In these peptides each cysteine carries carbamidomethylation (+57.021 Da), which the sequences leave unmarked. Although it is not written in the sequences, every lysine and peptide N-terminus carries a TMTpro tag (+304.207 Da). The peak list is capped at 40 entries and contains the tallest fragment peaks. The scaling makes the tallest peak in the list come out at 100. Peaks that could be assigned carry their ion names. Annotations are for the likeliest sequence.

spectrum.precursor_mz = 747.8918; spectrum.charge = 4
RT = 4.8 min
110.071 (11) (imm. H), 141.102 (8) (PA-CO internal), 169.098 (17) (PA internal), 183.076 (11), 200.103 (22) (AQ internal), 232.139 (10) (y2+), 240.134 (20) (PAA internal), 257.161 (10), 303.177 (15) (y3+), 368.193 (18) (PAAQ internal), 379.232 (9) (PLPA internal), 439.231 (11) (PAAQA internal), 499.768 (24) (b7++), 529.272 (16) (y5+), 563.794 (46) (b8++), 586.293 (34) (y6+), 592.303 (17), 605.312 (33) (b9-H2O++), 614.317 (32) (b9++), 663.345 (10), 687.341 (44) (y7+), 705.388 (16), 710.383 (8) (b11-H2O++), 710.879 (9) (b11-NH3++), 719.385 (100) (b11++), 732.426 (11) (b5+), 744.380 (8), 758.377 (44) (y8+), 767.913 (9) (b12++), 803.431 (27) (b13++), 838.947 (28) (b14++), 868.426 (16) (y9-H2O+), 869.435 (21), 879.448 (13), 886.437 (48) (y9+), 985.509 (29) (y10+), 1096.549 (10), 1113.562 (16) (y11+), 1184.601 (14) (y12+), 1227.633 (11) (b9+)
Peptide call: AEGLGHEQTPLPAAQAQVQATGPEAGR
Reliability: 99%
Modified residues: only the fixed ones; Molecular formula: C121[13C]7H207N37[15N]2O43; Error: -0.2 ppm; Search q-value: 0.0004; Protein match: Microtubule-associated protein 6 (MAP6, Q96JE9); Position in protein: 251-277; Observed mass: 2987.538 Da; Order taken from the database: A1-G5, H6-E7, P10-L11, P23-E24, G26-R27

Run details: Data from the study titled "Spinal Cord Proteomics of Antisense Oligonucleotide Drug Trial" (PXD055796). Species of origin: Homo sapiens. Sample details: run type: fraction series; material: spinal cord tissue; extract: high-pH reversed-phase peptide fraction; fraction: 54. Protein cleavage by trypsin. Spectra were acquired by HCD fragmentation; the instrument was Orbitrap Astral.